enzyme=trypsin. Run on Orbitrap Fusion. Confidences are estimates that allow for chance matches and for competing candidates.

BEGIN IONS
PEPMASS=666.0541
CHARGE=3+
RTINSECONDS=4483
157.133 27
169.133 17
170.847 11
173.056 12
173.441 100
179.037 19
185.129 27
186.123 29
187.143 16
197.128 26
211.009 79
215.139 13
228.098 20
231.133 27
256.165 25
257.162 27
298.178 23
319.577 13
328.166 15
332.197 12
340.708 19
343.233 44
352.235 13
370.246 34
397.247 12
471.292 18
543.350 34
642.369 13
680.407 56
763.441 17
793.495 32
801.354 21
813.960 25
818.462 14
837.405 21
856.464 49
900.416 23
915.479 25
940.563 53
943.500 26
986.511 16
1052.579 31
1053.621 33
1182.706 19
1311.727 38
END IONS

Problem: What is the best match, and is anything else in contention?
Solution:
1) AGKITTIEEIFLHSLPVK 0.99

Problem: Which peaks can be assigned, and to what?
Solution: 680.41 [y6], 940.56 [y8], 343.23 [y3], 1311.73 [y11], 370.25 [b4], 543.35 [y5], 793.50 [y7], 186.12 [int GK], 257.16 [b3], 197.13 [int PV], 943.50 [b9], 813.96 [y14++], 298.18 [int SLP], 340.71 [y6++], 1182.71 [y10], 471.29 [b5], 763.44 [y13++], 169.13 [int PV-CO], 187.14 [int IT-CO], 818.46 [b15-H2O++], 215.14 [int IT], 352.24 [b4-H2O], 332.20 [y6-NH3++], 397.25 [y7++]

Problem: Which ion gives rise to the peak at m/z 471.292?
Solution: m/z 471.292 = b5; the first 5 residues (AGKIT), charge 1+.

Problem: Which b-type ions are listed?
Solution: b3, b4, b5 and b9.